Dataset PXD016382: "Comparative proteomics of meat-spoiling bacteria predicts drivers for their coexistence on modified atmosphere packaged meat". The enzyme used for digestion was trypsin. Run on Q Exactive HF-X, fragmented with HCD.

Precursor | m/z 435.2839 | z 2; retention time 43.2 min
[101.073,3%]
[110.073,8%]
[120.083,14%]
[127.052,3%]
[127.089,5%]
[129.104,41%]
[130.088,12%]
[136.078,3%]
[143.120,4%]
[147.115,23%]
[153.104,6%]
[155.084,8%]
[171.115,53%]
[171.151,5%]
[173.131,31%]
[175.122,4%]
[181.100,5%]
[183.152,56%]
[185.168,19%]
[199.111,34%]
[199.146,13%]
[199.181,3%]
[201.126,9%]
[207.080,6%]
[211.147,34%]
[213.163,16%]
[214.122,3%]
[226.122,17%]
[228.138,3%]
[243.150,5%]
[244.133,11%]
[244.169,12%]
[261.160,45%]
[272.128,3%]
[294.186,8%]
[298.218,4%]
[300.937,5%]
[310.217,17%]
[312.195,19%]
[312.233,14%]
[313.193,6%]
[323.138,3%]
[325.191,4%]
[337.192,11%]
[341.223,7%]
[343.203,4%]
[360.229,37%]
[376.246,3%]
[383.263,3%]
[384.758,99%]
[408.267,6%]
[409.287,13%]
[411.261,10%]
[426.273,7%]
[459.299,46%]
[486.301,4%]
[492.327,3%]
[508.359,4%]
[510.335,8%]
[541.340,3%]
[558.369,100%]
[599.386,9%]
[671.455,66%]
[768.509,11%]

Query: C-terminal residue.
Lysine, symbol K.

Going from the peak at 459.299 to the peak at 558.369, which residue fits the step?
The distance between the peaks is 99.070, which fits the residue mass of valine (V), 99.068.

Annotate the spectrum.
147.115 y1, 261.160 y2, 360.229 y3, 459.299 y4, 558.369 y5, 211.147 b2, 312.195 b3, 510.335 b5, 129.104 y1-H2O, 130.088 y1-NH3, 243.150 y2-H2O, 244.133 y2-NH3, 343.203 y3-NH3, 541.340 y5-NH3, 294.186 b3-H2O, 492.327 b5-H2O, 183.152 a2, 426.273 precursor-H2O++, 171.151 internal-VV-CO, 173.131 internal-TV-CO, 199.146 internal-VV, 201.126 internal-TV, 214.122 internal-VN, 298.218 internal-VVV, 313.193 internal-VVN

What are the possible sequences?
PLTVVVNK (confidence 90%) or TPVKSLPK (confidence 5%)

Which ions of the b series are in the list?
b2, b3 and b5.

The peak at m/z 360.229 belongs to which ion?
It is y3 at m/z 360.229: the last 3 residues (VNK), charge 1+.